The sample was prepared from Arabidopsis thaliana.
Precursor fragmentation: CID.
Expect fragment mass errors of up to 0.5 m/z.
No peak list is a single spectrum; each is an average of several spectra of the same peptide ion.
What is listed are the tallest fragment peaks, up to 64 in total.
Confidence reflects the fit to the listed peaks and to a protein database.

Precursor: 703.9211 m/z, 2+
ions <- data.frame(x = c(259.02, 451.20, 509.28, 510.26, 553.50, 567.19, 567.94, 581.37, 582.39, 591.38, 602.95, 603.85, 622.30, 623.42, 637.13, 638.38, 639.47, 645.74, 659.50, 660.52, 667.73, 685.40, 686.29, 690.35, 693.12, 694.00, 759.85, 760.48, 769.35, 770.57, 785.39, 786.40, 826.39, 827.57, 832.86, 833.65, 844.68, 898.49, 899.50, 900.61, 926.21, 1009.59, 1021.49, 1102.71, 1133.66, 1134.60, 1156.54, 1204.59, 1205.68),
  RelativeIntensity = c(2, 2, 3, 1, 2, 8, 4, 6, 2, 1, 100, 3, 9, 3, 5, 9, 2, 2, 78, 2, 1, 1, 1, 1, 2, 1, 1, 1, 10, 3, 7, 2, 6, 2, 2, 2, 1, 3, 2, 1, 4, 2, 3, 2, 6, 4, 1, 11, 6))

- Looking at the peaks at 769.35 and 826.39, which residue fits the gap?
  The peaks are 57.04 apart, matching glycine (G) with residue mass 57.02.

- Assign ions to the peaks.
  - 581.37: y6
- 638.38: y7 +G
- 785.39: y8 +F
- 898.49: y9 +I
- 509.28: b2 +[iTRAQ8plex]-GF
- 622.30: b3 +I
- 769.35: b4 +F
- 826.39: b5 +G
- 1133.66: b8 +PPI
- 1204.59: b9 +A
- 510.26: b2 isotope
- 582.39: y6 isotope
- 623.42: b3 isotope
- 639.47: y7 isotope
- 786.40: y8 isotope
- 827.57: b5 isotope
- 899.50: y9 isotope
- 1134.60: b8 isotope
- 1205.68: b9 isotope

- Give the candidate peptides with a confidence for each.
  [iTRAQ8plex]-GFIFGPPIALA (0.98)